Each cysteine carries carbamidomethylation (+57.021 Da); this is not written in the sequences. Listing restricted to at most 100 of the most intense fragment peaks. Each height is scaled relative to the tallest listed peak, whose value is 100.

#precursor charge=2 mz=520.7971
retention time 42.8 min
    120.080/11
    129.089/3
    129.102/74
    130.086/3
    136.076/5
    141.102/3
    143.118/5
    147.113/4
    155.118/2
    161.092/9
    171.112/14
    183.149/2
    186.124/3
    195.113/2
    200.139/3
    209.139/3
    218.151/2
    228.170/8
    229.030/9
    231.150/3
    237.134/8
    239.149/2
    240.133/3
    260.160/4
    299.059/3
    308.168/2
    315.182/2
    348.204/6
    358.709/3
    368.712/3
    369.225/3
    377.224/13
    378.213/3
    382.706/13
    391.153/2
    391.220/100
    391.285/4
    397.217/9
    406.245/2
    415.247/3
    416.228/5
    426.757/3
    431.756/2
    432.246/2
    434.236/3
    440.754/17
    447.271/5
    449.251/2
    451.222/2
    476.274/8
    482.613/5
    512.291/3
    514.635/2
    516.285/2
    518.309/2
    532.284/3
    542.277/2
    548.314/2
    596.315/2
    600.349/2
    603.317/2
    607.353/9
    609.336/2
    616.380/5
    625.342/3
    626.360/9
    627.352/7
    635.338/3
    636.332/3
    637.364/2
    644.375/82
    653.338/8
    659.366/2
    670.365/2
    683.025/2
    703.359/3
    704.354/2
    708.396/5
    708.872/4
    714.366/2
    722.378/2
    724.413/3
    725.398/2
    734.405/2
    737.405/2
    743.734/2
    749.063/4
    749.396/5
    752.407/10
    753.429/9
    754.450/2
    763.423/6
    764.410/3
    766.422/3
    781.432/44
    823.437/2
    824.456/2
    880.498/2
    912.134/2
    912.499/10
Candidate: KGFTPLHVAA 99%
Modifications: none | Intensity explained: 59% | Residues the ladder does not order: P5-L6
Identified fragments: 120.080 is F immonium, 143.118 is internal-VA-CO, 161.092 is y2+, 171.112 is internal-VA, 186.124 is b2+, 209.139 is internal-HV-CO, 237.134 is internal-HV, 260.160 is y3+, 308.168 is internal-HVA, 315.182 is b3-H2O+, 348.204 is internal-PLH, 382.706 is b7-NH3++, 391.220 is b7++, 397.217 is y4+, 406.245 is a4+, 416.228 is b4-H2O+, 431.756 is b8-H2O++, 432.246 is b8-NH3++, 434.236 is b4+, 440.754 is b8++, 447.271 is internal-PLHV, 449.251 is internal-TPLH, 476.274 is b9++, 512.291 is precursor-NH3++, 518.309 is internal-PLHVA, 607.353 is y6+, 616.380 is a6+, 626.360 is b6-H2O+, 627.352 is b6-NH3+, 644.375 is b6+, 708.396 is y7+, 763.423 is b7-H2O+, 764.410 is b7-NH3+, 781.432 is b7+, 880.498 is b8+, 912.499 is y9+

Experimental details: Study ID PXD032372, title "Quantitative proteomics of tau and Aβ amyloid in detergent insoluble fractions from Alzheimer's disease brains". Organism(s): Homo sapiens. Enzymatic digestion was performed using Lys-N. Mass spectrometer: Orbitrap Eclipse. Fragmentation method: HCD.